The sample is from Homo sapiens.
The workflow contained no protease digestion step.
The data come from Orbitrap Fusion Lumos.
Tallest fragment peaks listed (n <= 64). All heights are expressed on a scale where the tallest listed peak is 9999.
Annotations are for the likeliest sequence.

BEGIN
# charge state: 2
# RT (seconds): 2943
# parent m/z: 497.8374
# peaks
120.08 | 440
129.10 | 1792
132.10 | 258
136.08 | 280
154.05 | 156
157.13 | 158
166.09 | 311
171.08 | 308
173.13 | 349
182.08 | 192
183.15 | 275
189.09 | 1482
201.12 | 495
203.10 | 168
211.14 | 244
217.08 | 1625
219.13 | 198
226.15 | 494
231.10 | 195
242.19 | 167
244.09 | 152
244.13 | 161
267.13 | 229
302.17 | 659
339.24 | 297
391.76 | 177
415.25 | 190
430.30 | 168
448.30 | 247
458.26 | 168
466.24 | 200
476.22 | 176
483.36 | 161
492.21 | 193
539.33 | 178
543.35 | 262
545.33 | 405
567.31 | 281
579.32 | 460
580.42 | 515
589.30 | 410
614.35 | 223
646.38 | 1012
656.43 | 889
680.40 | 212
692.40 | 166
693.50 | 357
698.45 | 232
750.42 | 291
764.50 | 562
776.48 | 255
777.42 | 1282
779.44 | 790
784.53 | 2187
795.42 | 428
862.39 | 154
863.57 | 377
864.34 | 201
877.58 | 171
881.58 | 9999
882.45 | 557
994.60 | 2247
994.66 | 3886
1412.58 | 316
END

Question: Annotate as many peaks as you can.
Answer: 302.17 -> y3 +PSV; 415.25 -> y4 +L; 543.35 -> y5 +K; 656.43 -> y6 +I; 784.53 -> y7 +K; 881.58 -> y8 +P; 211.14 -> b2 +IP; 339.24 -> b3 +K; 580.42 -> b5 +IK; 693.50 -> b6 +L; 877.58 -> b8 +PS; 863.57 -> y8-H2O; 183.15 -> a2; 994.66 -> p; 483.36 -> KIKL internal

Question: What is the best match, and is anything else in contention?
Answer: {"IPKIKLPSV": 0.99}
Likely interfering peptide: SEMTDKLGL (2+, m/z 497.25): 132.10 -> y1; 217.08 -> b2; 430.30 -> y4; 545.33 -> y5; 646.38 -> y6; 777.42 -> y7; 862.39 -> b8